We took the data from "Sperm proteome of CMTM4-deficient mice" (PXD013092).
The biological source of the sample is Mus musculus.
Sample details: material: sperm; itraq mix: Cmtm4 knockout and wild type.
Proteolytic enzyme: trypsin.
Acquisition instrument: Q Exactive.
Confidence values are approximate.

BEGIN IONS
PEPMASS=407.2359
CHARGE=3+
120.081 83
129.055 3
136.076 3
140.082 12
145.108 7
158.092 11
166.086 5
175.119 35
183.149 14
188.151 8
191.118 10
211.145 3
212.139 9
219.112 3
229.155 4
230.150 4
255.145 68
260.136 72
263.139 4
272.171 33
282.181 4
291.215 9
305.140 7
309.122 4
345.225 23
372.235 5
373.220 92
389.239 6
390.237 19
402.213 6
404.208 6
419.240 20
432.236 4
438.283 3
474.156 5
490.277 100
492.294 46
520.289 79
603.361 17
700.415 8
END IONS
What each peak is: 175.119 -> y(1) +R | 272.171 -> y(2) +P | 419.240 -> y(3) +F | 490.277 -> y(4) +A | 603.361 -> y(5) +I | 700.415 -> y(6) +P | 260.136 -> b(1) +(itraq4)-D | 373.220 -> b(2) +I | 520.289 -> b(3) +F | 158.092 -> y(1)-NH3 | 255.145 -> y(2)-NH3 | 402.213 -> y(3)-NH3 | 345.225 -> a(2) | 492.294 -> a(3) | 183.149 -> internal PI-CO | 191.118 -> internal AF-CO | 211.145 -> internal PI | 219.112 -> internal AF | 282.181 -> internal PIA | 120.081 -> immonium F | 145.108 -> whole tag
First choice: (itraq4)-DIFPIAFPR (99%)
PTMs: an iTRAQ 4-plex tag on the N-terminus; Theoretical neutral mass: 1218.6883 Da; Precursor mass error: -2.0 ppm; Intensity explained: 86%; Protein: Lon protease homolog, mitochondrial (Lonp1, Q8CGK3); Position in protein: 930-938; Order not fixed by the main ion series: none